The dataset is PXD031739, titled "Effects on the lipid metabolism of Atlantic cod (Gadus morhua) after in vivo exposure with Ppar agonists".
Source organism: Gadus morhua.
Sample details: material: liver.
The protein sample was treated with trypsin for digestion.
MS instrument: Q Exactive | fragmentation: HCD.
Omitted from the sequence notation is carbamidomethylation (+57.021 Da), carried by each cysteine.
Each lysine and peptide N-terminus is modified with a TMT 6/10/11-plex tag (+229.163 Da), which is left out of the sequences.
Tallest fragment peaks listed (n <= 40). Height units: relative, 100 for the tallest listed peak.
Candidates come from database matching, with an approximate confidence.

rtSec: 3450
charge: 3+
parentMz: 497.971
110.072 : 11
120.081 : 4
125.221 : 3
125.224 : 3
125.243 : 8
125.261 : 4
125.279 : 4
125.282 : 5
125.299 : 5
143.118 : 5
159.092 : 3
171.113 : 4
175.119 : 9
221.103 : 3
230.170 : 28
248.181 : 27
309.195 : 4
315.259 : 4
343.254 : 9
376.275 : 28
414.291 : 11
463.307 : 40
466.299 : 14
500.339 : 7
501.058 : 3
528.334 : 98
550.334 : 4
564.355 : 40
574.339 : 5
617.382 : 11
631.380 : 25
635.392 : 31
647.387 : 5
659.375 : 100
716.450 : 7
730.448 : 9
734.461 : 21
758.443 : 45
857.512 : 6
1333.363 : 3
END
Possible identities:
1) LANMVVATSK (99%)
Elemental formula: C60[13C]8H120N14[15N]2O18S; Theoretical neutral mass: 1490.8896 Da; Bonds covered: 9 of 9; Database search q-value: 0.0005; Protein: C-1-tetrahydrofolate synthase, cytoplasmic (mthfd1b, A0A8C5A140); Protein's organism: Gadus morhua; Precursor neutral mass: 1490.891 Da; Order not shown by the fragments: none
Matched peaks: y1 +K (376.275), y2 +S (463.307), y3 +T (564.355), y4 +A (635.392), y5 +V (734.461), b1 +L (343.254), b2 +A (414.291), b3 +N (528.334), b4 +M (659.375), b5 +V (758.443), b6 +V (857.512), y4-H2O (617.382), y4-H2O^2 (309.195), y5-H2O (716.450), a1 (315.259), a3 (500.339), a4 (631.380), a5 (730.448), internal VA-CO (143.118), internal VA (171.113), tag ion (230.170)